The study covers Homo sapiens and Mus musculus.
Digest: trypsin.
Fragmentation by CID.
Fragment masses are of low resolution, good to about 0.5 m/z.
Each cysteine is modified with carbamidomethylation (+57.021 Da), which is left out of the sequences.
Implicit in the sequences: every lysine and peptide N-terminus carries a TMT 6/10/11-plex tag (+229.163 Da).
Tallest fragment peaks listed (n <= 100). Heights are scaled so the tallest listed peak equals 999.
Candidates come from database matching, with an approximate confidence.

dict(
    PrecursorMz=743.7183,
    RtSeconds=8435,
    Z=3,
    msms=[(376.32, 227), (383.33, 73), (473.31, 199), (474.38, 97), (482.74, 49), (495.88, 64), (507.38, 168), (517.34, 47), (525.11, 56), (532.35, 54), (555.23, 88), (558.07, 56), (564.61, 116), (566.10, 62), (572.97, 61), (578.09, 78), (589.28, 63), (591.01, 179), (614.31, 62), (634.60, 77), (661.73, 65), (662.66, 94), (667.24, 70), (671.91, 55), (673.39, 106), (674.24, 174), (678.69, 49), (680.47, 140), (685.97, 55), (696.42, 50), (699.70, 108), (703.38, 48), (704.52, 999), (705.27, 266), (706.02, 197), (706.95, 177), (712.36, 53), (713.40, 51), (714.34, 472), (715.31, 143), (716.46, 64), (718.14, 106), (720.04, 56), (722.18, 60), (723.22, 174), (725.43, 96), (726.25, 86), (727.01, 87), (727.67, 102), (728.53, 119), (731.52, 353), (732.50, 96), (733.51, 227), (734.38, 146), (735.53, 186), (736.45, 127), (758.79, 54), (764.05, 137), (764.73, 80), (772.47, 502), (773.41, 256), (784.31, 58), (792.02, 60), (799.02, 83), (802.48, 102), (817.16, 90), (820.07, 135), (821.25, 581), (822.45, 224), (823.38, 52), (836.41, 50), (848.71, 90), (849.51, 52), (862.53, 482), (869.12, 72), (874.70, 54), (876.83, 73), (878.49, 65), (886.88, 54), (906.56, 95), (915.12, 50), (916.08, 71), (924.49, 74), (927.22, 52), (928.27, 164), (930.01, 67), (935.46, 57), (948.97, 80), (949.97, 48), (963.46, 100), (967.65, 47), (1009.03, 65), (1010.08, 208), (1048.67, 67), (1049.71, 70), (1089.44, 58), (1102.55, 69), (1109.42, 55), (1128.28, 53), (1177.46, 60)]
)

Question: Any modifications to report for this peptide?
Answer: Negative.

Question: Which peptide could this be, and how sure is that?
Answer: LNFMSLNNMNETQSK
Conf.: 98%
Other contenders: none

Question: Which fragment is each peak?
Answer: 376.32 [y1 +K], 821.25 [y5], 591.01 [y8++ +NMN], 704.52 [y10++ +LN], 735.53 [b4], 1049.71 [b7 +SLN], 820.07 [b12++]

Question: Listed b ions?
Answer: b4, b7 and b12.

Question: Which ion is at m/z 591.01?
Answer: At m/z 591.01 the ion is y8++, which denotes the last 8 residues (NMNETQSK), charge 2+.

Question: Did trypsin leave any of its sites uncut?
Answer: The peptide contains none.

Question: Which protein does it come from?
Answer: Centrosomal protein of 290 kDa (Cep290, Q6A078, Mus musculus), residues 588 to 602.